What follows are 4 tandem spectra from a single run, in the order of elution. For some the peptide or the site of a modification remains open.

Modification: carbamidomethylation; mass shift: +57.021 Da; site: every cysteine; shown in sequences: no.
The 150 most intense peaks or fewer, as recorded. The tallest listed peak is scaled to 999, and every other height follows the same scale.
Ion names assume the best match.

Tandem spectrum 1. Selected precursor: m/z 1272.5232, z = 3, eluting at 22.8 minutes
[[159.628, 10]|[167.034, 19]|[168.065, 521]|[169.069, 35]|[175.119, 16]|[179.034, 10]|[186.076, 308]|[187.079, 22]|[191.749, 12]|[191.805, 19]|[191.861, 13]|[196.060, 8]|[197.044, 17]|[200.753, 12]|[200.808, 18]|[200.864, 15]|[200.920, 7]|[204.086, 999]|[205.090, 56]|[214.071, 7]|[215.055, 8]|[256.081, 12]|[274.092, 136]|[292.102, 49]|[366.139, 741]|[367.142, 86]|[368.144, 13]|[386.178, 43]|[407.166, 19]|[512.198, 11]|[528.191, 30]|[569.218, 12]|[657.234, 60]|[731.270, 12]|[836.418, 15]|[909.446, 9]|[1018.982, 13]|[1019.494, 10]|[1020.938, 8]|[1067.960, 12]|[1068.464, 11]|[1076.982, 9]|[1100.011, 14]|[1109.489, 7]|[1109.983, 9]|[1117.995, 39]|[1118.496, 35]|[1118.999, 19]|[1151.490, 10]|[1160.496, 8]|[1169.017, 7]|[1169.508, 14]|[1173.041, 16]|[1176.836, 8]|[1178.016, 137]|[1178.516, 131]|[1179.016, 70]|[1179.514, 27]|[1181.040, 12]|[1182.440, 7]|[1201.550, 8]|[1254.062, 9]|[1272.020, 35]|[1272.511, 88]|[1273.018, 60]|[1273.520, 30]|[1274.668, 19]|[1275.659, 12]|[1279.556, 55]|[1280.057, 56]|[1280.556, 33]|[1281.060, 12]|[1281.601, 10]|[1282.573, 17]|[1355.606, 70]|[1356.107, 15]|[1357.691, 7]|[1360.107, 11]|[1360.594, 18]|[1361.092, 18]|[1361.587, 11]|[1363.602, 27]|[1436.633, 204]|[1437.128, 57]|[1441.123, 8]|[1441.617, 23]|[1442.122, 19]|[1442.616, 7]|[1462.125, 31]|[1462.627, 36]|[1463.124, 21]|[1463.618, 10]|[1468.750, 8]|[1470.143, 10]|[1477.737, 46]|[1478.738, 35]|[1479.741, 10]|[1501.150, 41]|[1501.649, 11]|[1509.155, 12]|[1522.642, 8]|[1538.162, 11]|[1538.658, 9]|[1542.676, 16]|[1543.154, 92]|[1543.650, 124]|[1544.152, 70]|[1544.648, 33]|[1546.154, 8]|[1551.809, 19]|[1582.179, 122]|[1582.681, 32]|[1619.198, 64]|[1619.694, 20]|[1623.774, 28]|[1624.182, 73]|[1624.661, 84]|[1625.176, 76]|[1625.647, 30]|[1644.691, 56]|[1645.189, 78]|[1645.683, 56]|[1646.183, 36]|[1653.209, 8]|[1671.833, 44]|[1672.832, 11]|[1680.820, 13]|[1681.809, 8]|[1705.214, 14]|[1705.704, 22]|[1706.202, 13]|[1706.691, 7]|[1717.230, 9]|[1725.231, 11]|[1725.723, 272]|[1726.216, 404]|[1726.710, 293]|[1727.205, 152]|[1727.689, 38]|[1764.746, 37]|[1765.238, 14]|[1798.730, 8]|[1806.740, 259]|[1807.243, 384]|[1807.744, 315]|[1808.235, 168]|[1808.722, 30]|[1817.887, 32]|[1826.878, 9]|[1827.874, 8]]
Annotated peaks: -
Sequence: no reliable match

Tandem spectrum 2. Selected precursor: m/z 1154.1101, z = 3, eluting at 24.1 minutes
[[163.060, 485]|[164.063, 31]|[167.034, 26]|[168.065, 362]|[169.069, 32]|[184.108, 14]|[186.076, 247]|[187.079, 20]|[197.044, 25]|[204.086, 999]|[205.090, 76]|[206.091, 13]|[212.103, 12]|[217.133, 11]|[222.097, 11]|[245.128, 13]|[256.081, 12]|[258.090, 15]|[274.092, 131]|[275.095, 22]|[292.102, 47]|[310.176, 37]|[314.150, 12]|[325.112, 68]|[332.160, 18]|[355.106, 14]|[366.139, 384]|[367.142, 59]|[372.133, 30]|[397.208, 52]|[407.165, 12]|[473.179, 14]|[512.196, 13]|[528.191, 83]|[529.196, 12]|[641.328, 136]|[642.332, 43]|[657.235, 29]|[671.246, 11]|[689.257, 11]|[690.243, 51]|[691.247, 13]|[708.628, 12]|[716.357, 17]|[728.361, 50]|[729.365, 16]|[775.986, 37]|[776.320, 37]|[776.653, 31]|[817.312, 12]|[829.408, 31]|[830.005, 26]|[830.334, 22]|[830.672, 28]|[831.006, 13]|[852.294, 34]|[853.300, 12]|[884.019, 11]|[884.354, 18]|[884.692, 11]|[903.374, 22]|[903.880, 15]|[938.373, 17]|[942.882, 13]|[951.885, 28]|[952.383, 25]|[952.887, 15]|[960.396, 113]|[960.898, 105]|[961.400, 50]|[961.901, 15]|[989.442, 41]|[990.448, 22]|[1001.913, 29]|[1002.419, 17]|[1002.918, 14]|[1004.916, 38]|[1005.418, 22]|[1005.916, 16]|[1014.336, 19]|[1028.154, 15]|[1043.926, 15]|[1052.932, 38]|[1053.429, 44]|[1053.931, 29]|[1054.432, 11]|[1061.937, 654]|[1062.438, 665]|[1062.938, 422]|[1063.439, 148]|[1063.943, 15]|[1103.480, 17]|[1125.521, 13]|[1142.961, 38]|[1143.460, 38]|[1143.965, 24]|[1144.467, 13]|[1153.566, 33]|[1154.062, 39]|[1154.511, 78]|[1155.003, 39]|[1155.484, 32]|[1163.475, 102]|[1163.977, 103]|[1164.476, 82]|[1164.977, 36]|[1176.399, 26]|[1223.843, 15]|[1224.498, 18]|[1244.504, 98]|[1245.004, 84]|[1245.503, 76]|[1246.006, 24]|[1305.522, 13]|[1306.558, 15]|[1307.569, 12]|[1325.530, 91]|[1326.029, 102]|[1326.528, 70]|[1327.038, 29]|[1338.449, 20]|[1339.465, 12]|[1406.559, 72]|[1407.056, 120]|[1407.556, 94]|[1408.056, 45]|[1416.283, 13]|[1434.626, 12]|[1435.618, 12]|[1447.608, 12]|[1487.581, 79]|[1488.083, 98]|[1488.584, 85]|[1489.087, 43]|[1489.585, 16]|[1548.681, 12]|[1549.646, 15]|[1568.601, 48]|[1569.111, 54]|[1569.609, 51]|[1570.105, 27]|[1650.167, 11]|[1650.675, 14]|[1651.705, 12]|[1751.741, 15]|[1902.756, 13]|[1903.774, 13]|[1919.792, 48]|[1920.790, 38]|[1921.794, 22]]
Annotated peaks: 310.176 [y2 +YK]; 397.208 [y3 +S]; 641.328 [y5 +PF]; 728.361 [y6 +S]; 829.408 [y7 +T]; 989.442 [y8 +C]; 1103.480 [y9 +N]; 1447.608 [y12 +SEQ]; 903.374 [y15²⁺ +PCT]; 212.103 [b2 +NP]; 372.133 [b3 +C]; 473.179 [b4 +T]; 689.257 [b6 +SE]; 817.312 [b7 +Q]; 355.106 [b3-NH3]; 671.246 [b6-H2O]; 184.108 [a2]; 168.065 [ox HexNAc-2H2O]; 186.076 [ox HexNAc-H2O]; 204.086 [ox HexNAc]; 366.139 [ox HexHexNAc]; 528.191 [ox Hex2HexNAc]; 775.986 [Y2³⁺]; 830.005 [Y3³⁺]; 884.019 [Y4³⁺]; 960.396 [Y0²⁺]; 1061.937 [Y1²⁺]; 1163.475 [Y2²⁺]; 1244.504 [Y3²⁺]; 1325.530 [Y4²⁺]; 1406.559 [Y5²⁺]; 1919.792 [Y0]; 217.133 [internal PF-CO]; 245.128 [internal PF]; 258.090 [internal PC]; 314.150 [internal SPF-H2O]; 332.160 [internal SPF]; 169.069 [ox HexNAc-2H2O+i]; 187.079 [ox HexNAc-H2O+i]; 205.090 [ox HexNAc+i]; 206.091 [ox HexNAc+2i]; 367.142 [ox HexHexNAc+i]; 529.196 [ox Hex2HexNAc+i]; 642.332 [y5+i]; 729.365 [y6+i]; 776.320 [Y2³⁺+i]; 776.653 [Y2³⁺+2i]; 830.334 [Y3³⁺+i]; 830.672 [Y3³⁺+2i]; 831.006 [Y3³⁺+3i]; 884.354 [Y4³⁺+i]; 884.692 [Y4³⁺+2i]; 903.880 [y15²⁺+i]; 960.898 [Y0²⁺+i]; 961.400 [Y0²⁺+2i]; 961.901 [Y0²⁺+3i]; 990.448 [y8+i]; 1062.438 [Y1²⁺+i]; 1062.938 [Y1²⁺+2i]; 1063.439 [Y1²⁺+3i]; 1163.977 [Y2²⁺+i]; 1164.476 [Y2²⁺+2i]; 1164.977 [Y2²⁺+3i]; 1245.004 [Y3²⁺+i]; 1245.503 [Y3²⁺+2i]; 1246.006 [Y3²⁺+3i]; 1326.029 [Y4²⁺+i]; 1326.528 [Y4²⁺+2i]; 1327.038 [Y4²⁺+3i]; 1407.056 [Y5²⁺+i]; 1407.556 [Y5²⁺+2i]; 1408.056 [Y5²⁺+3i]; 1920.790 [Y0+i]; 1921.794 [Y0+2i]
Sequence: NPCTSEQNCTSPFSYK carrying about 1541 Da of N-glycan of unsettled composition, probability 0.90

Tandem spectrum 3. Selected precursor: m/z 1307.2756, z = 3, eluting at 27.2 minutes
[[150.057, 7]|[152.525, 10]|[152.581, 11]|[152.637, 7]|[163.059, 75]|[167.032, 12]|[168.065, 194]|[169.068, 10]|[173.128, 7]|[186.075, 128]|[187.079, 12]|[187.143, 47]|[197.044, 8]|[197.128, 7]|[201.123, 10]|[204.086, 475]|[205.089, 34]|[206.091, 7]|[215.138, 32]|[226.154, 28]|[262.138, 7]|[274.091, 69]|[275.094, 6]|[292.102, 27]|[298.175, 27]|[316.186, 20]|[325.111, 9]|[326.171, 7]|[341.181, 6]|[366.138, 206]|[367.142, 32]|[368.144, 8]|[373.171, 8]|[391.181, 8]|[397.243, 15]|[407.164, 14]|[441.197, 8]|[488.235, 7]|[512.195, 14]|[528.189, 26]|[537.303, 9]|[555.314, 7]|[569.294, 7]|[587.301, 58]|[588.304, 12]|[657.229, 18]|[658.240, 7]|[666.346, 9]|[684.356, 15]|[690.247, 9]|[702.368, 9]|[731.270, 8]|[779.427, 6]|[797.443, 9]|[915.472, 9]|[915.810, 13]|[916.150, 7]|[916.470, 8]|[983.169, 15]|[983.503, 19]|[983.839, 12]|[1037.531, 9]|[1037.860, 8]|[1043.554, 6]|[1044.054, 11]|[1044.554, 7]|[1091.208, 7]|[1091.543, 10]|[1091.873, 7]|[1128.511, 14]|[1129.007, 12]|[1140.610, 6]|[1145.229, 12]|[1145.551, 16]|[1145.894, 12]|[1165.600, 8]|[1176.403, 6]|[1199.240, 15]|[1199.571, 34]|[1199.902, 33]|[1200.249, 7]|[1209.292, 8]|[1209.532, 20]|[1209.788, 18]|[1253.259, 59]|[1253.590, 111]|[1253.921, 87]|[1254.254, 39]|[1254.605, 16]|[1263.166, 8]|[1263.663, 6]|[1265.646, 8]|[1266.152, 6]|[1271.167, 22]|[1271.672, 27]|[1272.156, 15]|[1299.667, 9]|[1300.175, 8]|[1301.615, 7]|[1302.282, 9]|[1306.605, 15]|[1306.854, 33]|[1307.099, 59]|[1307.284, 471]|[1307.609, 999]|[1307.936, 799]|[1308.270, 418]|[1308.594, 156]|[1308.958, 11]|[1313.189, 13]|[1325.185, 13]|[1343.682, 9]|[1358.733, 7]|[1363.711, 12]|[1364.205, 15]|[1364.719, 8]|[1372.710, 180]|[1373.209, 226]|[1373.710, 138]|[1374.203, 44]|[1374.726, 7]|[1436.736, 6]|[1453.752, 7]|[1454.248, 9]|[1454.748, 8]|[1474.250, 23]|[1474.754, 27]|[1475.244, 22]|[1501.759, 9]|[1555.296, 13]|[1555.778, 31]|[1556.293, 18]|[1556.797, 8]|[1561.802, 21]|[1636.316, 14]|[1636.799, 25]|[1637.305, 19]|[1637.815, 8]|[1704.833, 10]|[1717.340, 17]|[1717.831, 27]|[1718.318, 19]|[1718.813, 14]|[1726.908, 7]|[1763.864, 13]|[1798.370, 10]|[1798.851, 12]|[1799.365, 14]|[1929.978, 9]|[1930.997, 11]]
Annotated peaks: 262.138 [y2 +DK]; 391.181 [y3 +E]; 587.301 [y5 +PV]; 1501.759 [y14]; 1726.908 [y16 +PK]; 215.138 [b2 +TI]; 316.186 [b3 +T]; 702.368 [b7]; 1140.610 [b22²⁺]; 373.171 [y3-H2O]; 569.294 [y5-H2O]; 1299.667 [y12-H2O]; 197.128 [b2-H2O]; 298.175 [b3-H2O]; 397.243 [b4-H2O]; 555.314 [b6-H2O]; 684.356 [b7-H2O]; 797.443 [b8-H2O]; 187.143 [a2]; 168.065 [ox HexNAc-2H2O]; 186.075 [ox HexNAc-H2O]; 204.086 [ox HexNAc]; 366.138 [ox HexHexNAc]; 528.189 [ox Hex2HexNAc]; 915.472 [Y1³⁺]; 983.169 [Y2³⁺]; 1091.208 [Y4³⁺]; 1145.229 [Y5³⁺]; 1271.167 [Y0²⁺]; 1372.710 [Y1²⁺]; 1474.250 [Y2²⁺]; 1555.296 [Y3²⁺]; 1636.316 [Y4²⁺]; 1717.340 [Y5²⁺]; 1307.284 [precursor³⁺]; 173.128 [internal TV-CO]; 201.123 [internal TV]; 226.154 [internal PK]; 326.171 [internal PVE]; 441.197 [internal PVED]; 169.068 [ox HexNAc-2H2O+i]; 187.079 [ox HexNAc-H2O+i]; 205.089 [ox HexNAc+i]; 206.091 [ox HexNAc+2i]; 367.142 [ox HexHexNAc+i]; 368.144 [ox HexHexNAc+2i]; 588.304 [y5+i]; 915.810 [Y1³⁺+i]; 916.150 [Y1³⁺+2i]; 983.503 [Y2³⁺+i]; 983.839 [Y2³⁺+2i]; 1091.543 [Y4³⁺+i]; 1091.873 [Y4³⁺+2i]; 1271.672 [Y0²⁺+i]; 1307.609 [precursor³⁺+i]; 1307.936 [precursor³⁺+2i]; 1308.270 [precursor³⁺+3i]; 1373.209 [Y1²⁺+i]; 1373.710 [Y1²⁺+2i]; 1374.203 [Y1²⁺+3i]; 1474.754 [Y2²⁺+i]; 1475.244 [Y2²⁺+2i]; 1717.831 [Y5²⁺+i]; 1718.318 [Y5²⁺+2i]; 1718.813 [Y5²⁺+3i]
Sequence: TITVSAELPKPSISSNNSKPVEDK, glycosylated (about 1378 Da of glycan, composition uncertain), probability 0.90

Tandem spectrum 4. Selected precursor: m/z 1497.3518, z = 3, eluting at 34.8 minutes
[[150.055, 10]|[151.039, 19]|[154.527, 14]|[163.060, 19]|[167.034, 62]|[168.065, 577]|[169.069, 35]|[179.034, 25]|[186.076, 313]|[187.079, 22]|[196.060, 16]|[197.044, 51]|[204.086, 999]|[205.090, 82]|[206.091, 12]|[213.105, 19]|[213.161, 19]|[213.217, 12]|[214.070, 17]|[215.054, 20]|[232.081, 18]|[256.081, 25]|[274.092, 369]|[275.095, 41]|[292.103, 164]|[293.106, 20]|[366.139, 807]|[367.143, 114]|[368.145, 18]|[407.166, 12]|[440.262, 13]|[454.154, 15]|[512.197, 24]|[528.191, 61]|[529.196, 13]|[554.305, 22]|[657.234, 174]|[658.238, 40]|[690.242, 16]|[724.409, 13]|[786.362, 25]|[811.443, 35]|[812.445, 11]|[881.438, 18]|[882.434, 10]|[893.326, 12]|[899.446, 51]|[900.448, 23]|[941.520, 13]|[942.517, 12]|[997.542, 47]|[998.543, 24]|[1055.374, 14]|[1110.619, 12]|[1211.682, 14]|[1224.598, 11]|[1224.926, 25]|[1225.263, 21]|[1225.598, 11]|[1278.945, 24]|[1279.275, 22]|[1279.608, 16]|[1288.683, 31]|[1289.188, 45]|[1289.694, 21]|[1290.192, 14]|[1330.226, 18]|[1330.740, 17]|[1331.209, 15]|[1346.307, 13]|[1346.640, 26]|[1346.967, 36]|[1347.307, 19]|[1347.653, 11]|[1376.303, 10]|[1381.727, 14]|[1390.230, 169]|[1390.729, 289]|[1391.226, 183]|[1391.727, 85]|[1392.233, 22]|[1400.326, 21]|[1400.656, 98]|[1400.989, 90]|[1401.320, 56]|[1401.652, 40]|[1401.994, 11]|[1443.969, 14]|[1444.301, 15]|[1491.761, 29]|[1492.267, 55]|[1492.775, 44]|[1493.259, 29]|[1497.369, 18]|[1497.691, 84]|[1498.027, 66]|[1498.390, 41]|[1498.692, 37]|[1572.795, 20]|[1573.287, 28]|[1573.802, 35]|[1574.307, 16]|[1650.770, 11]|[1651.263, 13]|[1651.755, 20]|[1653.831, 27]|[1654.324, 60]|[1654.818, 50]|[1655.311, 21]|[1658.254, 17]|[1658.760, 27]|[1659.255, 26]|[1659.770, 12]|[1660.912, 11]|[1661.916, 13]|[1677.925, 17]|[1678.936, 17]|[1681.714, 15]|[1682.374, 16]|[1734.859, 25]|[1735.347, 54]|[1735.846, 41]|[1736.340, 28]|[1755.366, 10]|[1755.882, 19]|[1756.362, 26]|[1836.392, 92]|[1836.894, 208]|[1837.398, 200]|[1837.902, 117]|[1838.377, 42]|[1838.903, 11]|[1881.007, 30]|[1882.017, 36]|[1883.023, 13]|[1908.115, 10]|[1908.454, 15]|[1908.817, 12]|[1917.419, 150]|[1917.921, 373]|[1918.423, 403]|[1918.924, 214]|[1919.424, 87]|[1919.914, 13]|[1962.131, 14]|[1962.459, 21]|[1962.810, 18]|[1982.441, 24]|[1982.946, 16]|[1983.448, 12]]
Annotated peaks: 440.262 [y4]; 554.305 [y5 +N]; 724.409 [y7 +GI]; 811.443 [y8 +S]; 997.542 [y10 +SV]; 1110.619 [y11 +I]; 1211.682 [y12 +T]; 1677.925 [y17]; 786.362 [b8]; 899.446 [b9 +I]; 1660.912 [y17-NH3]; 881.438 [b9-H2O]; 168.065 [ox HexNAc-2H2O]; 186.076 [ox HexNAc-H2O]; 204.086 [ox HexNAc]; 274.092 [ox NeuAc-H2O]; 292.103 [ox NeuAc]; 366.139 [ox HexHexNAc]; 528.191 [ox Hex2HexNAc]; 657.234 [ox HexHexNAcNeuAc]; 1288.683 [Y0²⁺]; 1390.230 [Y1²⁺]; 1491.761 [Y2²⁺]; 1572.795 [Y3²⁺]; 1653.831 [Y4²⁺]; 1734.859 [Y5²⁺]; 169.069 [ox HexNAc-2H2O+i]; 187.079 [ox HexNAc-H2O+i]; 205.090 [ox HexNAc+i]; 275.095 [ox NeuAc-H2O+i]; 293.106 [ox NeuAc+i]; 367.143 [ox HexHexNAc+i]; 368.145 [ox HexHexNAc+2i]; 529.196 [ox Hex2HexNAc+i]; 658.238 [ox HexHexNAcNeuAc+i]; 812.445 [y8+i]; 882.434 [b9-H2O+i]; 900.448 [b9+i]; 998.543 [y10+i]; 1289.188 [Y0²⁺+i]; 1289.694 [Y0²⁺+2i]; 1290.192 [Y0²⁺+3i]; 1390.729 [Y1²⁺+i]; 1391.226 [Y1²⁺+2i]; 1391.727 [Y1²⁺+3i]; 1492.267 [Y2²⁺+i]; 1492.775 [Y2²⁺+2i]; 1573.287 [Y3²⁺+i]; 1573.802 [Y3²⁺+2i]; 1574.307 [Y3²⁺+3i]; 1654.324 [Y4²⁺+i]; 1654.818 [Y4²⁺+2i]; 1655.311 [Y4²⁺+3i]; 1661.916 [y17-NH3+i]; 1678.936 [y17+i]; 1735.347 [Y5²⁺+i]; 1735.846 [Y5²⁺+2i]; 1736.340 [Y5²⁺+3i]
Sequence: GVVTDEQGIPIANATISVSGINHGVK with an N-glycan of about 1914 Da, composition not settled, probability 0.90

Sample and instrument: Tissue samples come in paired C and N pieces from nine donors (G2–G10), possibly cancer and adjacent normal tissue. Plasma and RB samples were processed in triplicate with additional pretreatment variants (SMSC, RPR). Proteolysis: trypsin. Frag. method: HCD.